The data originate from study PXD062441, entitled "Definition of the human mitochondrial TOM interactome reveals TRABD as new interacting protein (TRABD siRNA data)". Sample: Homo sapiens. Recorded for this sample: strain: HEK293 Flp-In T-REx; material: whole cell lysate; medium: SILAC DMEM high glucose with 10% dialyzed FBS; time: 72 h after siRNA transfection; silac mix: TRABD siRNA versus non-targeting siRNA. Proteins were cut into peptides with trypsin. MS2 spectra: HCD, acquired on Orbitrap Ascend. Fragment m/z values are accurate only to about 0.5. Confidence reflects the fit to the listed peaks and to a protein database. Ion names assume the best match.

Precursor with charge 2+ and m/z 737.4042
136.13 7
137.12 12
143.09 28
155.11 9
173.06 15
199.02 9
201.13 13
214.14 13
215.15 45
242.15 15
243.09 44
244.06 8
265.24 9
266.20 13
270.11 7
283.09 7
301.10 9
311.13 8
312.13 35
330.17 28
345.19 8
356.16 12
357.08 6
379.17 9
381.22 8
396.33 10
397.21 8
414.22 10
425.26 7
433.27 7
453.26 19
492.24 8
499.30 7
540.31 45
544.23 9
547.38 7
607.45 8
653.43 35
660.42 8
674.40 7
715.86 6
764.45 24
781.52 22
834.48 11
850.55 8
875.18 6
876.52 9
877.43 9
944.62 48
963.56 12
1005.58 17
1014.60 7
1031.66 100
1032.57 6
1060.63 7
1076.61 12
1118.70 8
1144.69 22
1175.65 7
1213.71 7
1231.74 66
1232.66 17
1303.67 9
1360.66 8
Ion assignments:
Y immonium: 136.13
y1-H2O: 137.12
y1: 155.11
a2: 215.15
b2: 243.09
y2-H2O: 265.24
y2-NH3: 266.20
y2: 283.09
b3-H2O: 312.13
b3: 330.17
y3-NH3: 379.17
y3: 396.33
b4-H2O: 425.26
y4: 453.26
y5: 540.31
y11-H2O²⁺: 607.45
y6: 653.43
y7-NH3: 764.45
y7: 781.52
y8: 944.62
y9-NH3: 1014.60
y9: 1031.66
y9 M+1: 1032.57
b10-H2O: 1060.63
y10: 1144.69
y11-H2O: 1213.71
y11: 1231.74
y11 M+1: 1232.66
y12: 1360.66
Putative peptide: LESLSYQLSGLQK(+8.01) (confident)
Modified residues: a heavy SILAC label on K13; Molecular formula: C59[13C]6H108N14[15N]2O22; Calculated mass: 1472.7966 Da; Precursor mass error: -1.9 ppm; Explained intensity: 66%; Protein: Lamin-B2 (LMNB2, Q03252); Protein positions: 314-326; Measured neutral mass: 1472.794 Da